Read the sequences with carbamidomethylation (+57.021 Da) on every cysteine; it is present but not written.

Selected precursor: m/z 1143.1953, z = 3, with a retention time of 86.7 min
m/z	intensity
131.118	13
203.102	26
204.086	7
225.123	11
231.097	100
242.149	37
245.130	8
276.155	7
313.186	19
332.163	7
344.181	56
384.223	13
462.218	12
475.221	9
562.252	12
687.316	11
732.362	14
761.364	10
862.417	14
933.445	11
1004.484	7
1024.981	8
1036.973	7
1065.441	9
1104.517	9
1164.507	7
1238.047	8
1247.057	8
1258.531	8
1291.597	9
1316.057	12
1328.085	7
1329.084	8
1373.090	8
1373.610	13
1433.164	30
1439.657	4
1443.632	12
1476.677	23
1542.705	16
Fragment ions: b2 (231.097) | b3 (344.181) | y28^2+ (1433.164) | y3^2+ (203.102) | y29^2+ (1476.677) | y8 (862.417) | int. PKGT (384.223) | y4 (462.218) | b5 (562.252) | y6-NH3 (687.316) | y9 (933.445) | y7 (761.364) | b4 (475.221) | y13 (1291.597) | b19^2+ (1024.981) | int. IM (245.130) | y25-NH3^2+ (1238.047) | y10 (1004.484) | y2 (276.155) | int. IMS (332.163) | y26^2+ (1328.085)
Shortlist:
  TEIMSPLYQDEAPKGTEASSGTEAATGLEGEEK picked at isotope +1 (good)
Elemental formula: C143H228N36O59S; Calculated mass: 3425.5668 Da; Intensity explained: 64%; Bond coverage: 14 of 32; Organism: Homo sapiens

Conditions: The sample was obtained from Homo sapiens. Experimental condition: method: strong cation exchange fractionation; extract: strong cation exchange peptide fraction; fraction: SCX fraction 3. The digesting enzyme was trypsin. The fragmentation method was HCD.